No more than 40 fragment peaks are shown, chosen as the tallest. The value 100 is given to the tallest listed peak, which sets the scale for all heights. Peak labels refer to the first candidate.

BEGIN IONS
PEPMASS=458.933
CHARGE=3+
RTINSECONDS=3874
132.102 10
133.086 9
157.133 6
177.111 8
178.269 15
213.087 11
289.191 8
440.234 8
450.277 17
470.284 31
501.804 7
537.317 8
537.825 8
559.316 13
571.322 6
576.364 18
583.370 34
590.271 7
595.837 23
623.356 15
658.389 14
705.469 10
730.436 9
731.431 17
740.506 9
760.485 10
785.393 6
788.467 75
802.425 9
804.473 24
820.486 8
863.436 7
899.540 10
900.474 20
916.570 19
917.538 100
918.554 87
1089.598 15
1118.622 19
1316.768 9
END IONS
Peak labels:
y(10)^2+ 595.837
z(6) 740.506
z(8)^2+ 501.804
z(9)^2+ 559.316
c(8) 863.436
c(10) 1089.598
c(11)^2+ 623.356
a(2) 157.133
Best candidate: ALGDFDRALLRK
Confidence in the match: 0.90
Competing matches: -
Mods: none; Formula: C61H103N19O17; Calculated mass: 1373.7779 Da; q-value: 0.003; Taxon: Homo sapiens; Precursor neutral mass: 1373.777 Da

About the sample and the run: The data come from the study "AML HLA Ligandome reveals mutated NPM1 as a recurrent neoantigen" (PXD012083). Source organism: Homo sapiens. No enzymatic digestion preceded the measurement of these peptides. Fragment ions were generated by EThcD.